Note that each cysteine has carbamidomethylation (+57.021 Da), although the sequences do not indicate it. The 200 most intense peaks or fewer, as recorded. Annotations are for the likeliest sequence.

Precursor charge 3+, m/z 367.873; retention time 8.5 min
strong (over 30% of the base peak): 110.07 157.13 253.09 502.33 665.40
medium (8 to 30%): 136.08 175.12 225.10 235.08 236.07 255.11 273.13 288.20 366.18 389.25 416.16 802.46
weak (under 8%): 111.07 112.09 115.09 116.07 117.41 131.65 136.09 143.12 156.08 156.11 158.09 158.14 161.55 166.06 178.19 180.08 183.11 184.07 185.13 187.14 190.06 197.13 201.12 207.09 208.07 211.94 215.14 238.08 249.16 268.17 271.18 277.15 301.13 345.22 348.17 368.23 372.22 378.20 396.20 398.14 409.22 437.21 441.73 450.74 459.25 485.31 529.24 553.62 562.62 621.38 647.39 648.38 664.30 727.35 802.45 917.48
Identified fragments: 175.12 is y1, 288.20 is y2, 389.25 is y3, 502.33 is y4, 665.40 is y5, 802.46 is y6, 917.48 is y7, 459.25 is y7²⁺, 185.13 is b2, 437.21 is b4, 158.09 is y1-NH3, 271.18 is y2-NH3, 372.22 is y3-NH3, 647.39 is y5-H2O, 648.38 is y5-NH3, 157.13 is a2, 409.22 is a4, 187.14 is int LT-CO, 197.13 is int LT-H2O, 215.14 is int LT, 225.10 is int DH-CO, 249.16 is int YL-CO, 253.09 is int DH, 273.13 is int HY-CO, 277.15 is int YL, 301.13 is int HY, 366.18 is int LDH, 378.20 is int YLT, 416.16 is int DHY, 529.24 is int LDHY, 110.07 is imm H, 112.09 is imm R-NH3, 136.08 is imm Y, 111.07 is imm H isotope, 158.14 is a2 isotope
Top candidate: ALDHYLTLR [0.99]
Theoretical neutral mass: 1100.5978 Da
Matched intensity: 80%
Residues the ladder does not order: A1-L2

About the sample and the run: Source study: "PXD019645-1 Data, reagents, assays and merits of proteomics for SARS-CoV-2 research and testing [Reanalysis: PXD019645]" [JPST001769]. The peptides come from proteins digested with trypsin. Measurements were performed with Orbitrap Fusion Lumos as the instrument.